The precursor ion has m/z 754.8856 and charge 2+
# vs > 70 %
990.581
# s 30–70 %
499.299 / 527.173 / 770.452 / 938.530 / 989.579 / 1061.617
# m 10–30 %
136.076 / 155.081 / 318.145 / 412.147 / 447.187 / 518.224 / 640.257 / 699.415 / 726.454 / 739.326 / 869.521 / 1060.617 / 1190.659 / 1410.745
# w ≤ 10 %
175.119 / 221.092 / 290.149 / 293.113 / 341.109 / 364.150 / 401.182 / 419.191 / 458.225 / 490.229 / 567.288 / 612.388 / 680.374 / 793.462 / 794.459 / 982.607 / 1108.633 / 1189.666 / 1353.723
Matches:
  [Gln->pyro-Glu]-QNDADLVASIPQVR - 99%
Error: -4.3 ppm
Share of listed intensity explained: 38%
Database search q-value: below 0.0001
Residues whose order the peaks leave open: Q1-D3, P11-V13
Peaks accounted for: 175.12 -> y1 | 341.11 -> b3 | 412.15 -> b4 | 499.30 -> y4 | 527.17 -> b5 | 612.39 -> y5 | 640.26 -> b6 | 699.42 -> y6 | 739.33 -> b7 | 770.45 -> y7 | 869.52 -> y8 | 982.61 -> y9
Likely also present: LDTAGIPDPDLIIR, charge 2, m/z 754.92; its peaks: 458.23 -> b5 | 726.45 -> y6 | 938.53 -> y8 | 1108.63 -> y10

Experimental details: Proteins were digested with trypsin. Mass spectrometer: Orbitrap Exploris 480. Fragmentation method: HCD.